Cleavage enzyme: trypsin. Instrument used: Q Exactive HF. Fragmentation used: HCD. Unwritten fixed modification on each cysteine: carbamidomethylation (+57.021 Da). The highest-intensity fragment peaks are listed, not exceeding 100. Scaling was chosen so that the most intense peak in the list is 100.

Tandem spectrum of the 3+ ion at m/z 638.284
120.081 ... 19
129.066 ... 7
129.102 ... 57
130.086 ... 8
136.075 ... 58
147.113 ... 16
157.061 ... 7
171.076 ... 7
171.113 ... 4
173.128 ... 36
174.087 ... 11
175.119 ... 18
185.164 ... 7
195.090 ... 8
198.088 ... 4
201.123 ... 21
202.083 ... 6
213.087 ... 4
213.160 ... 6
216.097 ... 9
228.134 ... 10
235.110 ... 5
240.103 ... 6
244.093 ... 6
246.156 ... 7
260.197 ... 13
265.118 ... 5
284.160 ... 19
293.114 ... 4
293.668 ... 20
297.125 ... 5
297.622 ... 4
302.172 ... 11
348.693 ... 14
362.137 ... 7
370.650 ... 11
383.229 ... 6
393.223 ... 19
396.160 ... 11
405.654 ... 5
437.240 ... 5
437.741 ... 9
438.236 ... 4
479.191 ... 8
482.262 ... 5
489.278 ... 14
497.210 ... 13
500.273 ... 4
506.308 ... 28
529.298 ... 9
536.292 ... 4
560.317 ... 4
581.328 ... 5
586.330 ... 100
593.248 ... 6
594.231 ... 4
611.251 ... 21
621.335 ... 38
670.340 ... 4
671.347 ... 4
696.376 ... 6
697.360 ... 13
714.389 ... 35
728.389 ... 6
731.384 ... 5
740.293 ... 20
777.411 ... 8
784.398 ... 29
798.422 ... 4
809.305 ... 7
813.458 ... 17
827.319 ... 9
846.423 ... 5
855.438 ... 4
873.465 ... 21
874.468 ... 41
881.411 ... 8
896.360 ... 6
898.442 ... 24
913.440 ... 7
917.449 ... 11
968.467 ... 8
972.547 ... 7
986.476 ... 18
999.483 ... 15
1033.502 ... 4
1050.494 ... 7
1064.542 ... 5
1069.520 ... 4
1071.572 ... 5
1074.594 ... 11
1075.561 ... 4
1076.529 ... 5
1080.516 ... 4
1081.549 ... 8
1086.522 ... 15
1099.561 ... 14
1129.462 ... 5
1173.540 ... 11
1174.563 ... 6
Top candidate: HGSNTNESSTNYDIFAR (confidence 99%)
Mods: none | Chemical formula: C79H117N25O31 | Intensity explained: 37% | Measured neutral mass: 1911.830 Da
Assignments:
120.081  immonium F
136.075  immonium Y
175.119  y(1)
195.090  b(2)
240.103  b(5)-H2O++
246.156  y(2)
297.125  b(6)-H2O++
297.622  b(6)-NH3++
362.137  b(7)-NH3++
370.650  b(7)++
393.223  y(3)
396.160  b(4)
405.654  b(8)-NH3++
479.191  b(5)-H2O
489.278  y(4)-NH3
497.210  b(5)
506.308  y(4)
593.248  b(6)-H2O
594.231  b(6)-NH3
611.251  b(6)
621.335  y(5)
740.293  b(7)
784.398  y(6)
809.305  b(8)-H2O
827.319  b(8)
881.411  y(7)-NH3
896.360  b(9)-H2O
898.442  y(7)
999.483  y(8)
1086.522  y(9)
1129.462  b(11)
1173.540  y(10)